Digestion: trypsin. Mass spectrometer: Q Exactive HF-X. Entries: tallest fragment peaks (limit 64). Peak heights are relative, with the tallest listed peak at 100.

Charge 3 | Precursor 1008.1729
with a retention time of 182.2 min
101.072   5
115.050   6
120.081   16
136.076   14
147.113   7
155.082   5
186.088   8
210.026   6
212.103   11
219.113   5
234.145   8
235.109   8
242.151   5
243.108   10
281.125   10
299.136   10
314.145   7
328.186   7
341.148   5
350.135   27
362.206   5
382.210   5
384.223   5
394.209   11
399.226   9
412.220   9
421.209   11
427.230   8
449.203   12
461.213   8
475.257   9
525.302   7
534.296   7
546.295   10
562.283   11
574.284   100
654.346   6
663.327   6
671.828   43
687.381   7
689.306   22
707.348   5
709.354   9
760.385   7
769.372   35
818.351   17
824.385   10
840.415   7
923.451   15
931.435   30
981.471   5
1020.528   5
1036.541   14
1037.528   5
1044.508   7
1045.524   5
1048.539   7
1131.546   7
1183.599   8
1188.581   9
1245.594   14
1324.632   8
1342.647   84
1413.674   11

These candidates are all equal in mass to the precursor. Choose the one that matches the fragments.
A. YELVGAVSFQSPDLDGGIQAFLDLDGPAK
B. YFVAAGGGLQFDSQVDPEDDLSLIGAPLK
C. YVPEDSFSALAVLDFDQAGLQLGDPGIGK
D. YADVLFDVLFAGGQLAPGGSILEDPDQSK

Chosen: D (YADVLFDVLFAGGQLAPGGSILEDPDQSK).

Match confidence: 99%
Fragment matches:
- immonium Q, 101.07
- int(GG), 115.05
- immonium F, 120.08
- immonium Y, 136.08
- y1, 147.11
- int(PG), 155.08
- int(GQ), 186.09
- int(PGG), 212.10
- int(FA), 219.11
- y2, 234.15
- b2, 235.11
- int(QL), 242.15
- int(GGQ), 243.11
- int(PGGS), 299.14
- int(AGGQ), 314.15
- int(DVL), 328.19
- int(PDQ), 341.15
- b3, 350.14
- y3, 362.21
- int(ADVL), 399.23
- int(PGGSI), 412.22
- a4, 421.21
- b4, 449.20
- int(DVLF), 475.26
- int(PGGSIL), 525.30
- a5, 534.30
- b5, 562.28
- y5, 574.28
- y13++, 671.83
- y6, 689.31
- y14++, 707.35
- b6, 709.35
- y7, 818.35
- b7, 824.39
- b8, 923.45
- y8, 931.44
- b9, 1036.54
- y9, 1044.51
- y10, 1131.55
- b10, 1183.60
- y11, 1188.58
- y12, 1245.59
- y13-H2O, 1324.63
- y13, 1342.65
- y14, 1413.67